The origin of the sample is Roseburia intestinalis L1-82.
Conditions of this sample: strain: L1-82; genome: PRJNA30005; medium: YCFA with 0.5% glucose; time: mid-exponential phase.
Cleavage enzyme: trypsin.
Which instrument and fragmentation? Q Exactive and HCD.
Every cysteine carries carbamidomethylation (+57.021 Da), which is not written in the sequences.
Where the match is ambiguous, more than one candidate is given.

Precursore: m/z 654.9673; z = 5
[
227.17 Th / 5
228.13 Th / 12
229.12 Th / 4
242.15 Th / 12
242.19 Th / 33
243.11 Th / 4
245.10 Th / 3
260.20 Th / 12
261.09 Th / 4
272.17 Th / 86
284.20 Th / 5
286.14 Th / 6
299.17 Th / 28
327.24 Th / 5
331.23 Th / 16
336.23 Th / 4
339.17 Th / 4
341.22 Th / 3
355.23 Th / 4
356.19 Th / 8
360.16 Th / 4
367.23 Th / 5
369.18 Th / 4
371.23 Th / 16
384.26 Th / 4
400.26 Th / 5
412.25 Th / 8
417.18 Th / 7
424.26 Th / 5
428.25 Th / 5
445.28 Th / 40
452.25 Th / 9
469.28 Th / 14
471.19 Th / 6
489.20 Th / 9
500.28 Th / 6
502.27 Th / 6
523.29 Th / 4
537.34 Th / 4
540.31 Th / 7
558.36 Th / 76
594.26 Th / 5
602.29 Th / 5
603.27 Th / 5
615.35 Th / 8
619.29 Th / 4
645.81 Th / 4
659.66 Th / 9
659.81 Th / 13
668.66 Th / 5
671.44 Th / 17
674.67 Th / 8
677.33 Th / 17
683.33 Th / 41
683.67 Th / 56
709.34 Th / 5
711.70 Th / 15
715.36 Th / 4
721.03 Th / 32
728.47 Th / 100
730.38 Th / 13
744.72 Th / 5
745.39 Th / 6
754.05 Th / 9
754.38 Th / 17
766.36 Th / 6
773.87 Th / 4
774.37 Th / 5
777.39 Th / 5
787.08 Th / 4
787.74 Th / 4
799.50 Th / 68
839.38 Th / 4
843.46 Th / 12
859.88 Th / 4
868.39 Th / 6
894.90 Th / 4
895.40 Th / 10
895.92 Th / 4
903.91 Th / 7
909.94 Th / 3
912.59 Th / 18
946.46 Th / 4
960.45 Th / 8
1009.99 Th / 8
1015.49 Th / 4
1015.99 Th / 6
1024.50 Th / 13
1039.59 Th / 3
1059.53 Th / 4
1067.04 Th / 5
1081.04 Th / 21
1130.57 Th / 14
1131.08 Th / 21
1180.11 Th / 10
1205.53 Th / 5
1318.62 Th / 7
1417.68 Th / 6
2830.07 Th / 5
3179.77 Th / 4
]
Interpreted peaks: [(260.20, "y2 +LK"), (331.23, "y3 +A"), (445.28, "y4 +N"), (558.36, "y5 +I"), (671.44, "y6 +I"), (336.23, "y6++"), (728.47, "y7 +G"), (799.50, "y8 +A"), (400.26, "y8++"), (912.59, "y9 +L"), (242.19, "b2 +LK"), (371.23, "b3 +E"), (502.27, "b4 +M"), (615.35, "b5 +L"), (730.38, "b6 +D"), (843.46, "b7 +I"), (1039.59, "b9 +PV"), (777.39, "b13++"), (909.94, "b15++ +QH"), (659.66, "b17+++ +GT"), (1024.50, "b18++ +A"), (683.33, "b18+++"), (1081.04, "b19++ +I"), (721.03, "b19+++"), (1130.57, "b20++ +V"), (754.05, "b20+++"), (1180.11, "b21++ +V"), (787.08, "b21+++"), (428.25, "y4-NH3"), (299.17, "b5-H2O++"), (1015.49, "b18-H2O++"), (1015.99, "b18-NH3++"), (227.17, "int II"), (228.13, "int IN"), (229.12, "int LD"), (242.15, "int LAG"), (261.09, "int EM"), (284.20, "int AIV"), (341.22, "int IIN"), (355.23, "int LAGI"), (360.16, "int MLD"), (412.25, "int IINA"), (489.20, "int EMLD"), (683.67, "b18+++ 13C"), (754.38, "b20+++ 13C"), (1131.08, "b20++ 13C")]
ID: LKEMLDIPVFHDDQHGTAIVVLAGIINALK
ID confidence: 99%
Next best: none in contention
Modifications: none
Chemical formula: C149H244N38O42S
Monoisotopic mass: 3269.7846 Da
Precursor error: +4.7 ppm
Share of listed intensity explained: 67%
Bonds covered: 21 of 29